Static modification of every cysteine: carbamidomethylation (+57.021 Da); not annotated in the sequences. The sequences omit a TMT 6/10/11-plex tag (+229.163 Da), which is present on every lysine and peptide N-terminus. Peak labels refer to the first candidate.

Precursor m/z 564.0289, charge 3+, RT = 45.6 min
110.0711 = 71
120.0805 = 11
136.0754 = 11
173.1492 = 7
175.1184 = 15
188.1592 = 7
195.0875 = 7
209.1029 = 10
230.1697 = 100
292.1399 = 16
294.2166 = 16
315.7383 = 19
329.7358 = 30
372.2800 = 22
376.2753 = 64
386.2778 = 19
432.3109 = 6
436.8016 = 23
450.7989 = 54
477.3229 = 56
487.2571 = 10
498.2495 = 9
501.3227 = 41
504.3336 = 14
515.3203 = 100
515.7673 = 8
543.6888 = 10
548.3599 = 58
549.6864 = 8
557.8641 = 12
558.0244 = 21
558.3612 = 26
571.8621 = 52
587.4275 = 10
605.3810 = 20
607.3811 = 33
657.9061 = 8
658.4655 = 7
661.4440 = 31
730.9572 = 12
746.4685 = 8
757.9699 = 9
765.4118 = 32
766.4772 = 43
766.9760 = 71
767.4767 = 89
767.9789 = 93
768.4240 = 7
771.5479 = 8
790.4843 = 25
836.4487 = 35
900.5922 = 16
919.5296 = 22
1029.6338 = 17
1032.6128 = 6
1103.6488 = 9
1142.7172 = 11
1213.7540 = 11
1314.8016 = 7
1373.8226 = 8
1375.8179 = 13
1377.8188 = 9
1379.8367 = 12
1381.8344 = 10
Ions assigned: intact tag = 230.1697; b5²⁺ = 515.3203; y1 = 376.2753; y3 = 548.3599; y2 = 477.3229; b4²⁺ = 450.7989; b6²⁺ = 571.8621; b7²⁺ = 607.3811; y4 = 661.4440; b2²⁺ = 329.7358; precursor-H2O³⁺ M+1 = 558.3612; y5 = 790.4843; y6 = 919.5296; precursor-H2O³⁺ = 558.0244; b3²⁺ = 386.2778; b5 = 1029.6338; b1²⁺ = 294.2166; b4 = 900.5922; b6 = 1142.7172; b7 = 1213.7540; b1 = 587.4275; y8 = 1103.6488; b3 = 771.5479; b8²⁺ = 657.9061; b2 = 658.4655; b8 = 1314.8016; y7 = 1032.6128
Best hit: KALEELATK, 0.99
PTMs: only the fixed ones
Monoisotopic mass: 1689.0645 Da
Bonds covered: 8 of 8
From protein: Tubulin polymerization-promoting protein family member 3 (Tppp3, Q9CRB6)

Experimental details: The sample analysed here came from Mus musculus. Experimental condition: strain: C57BL/6N; sex: male and female mixed in TMT set. Proteolytic enzyme: trypsin. Peptides were fragmented with HCD and the spectra were recorded on Orbitrap Exploris 240.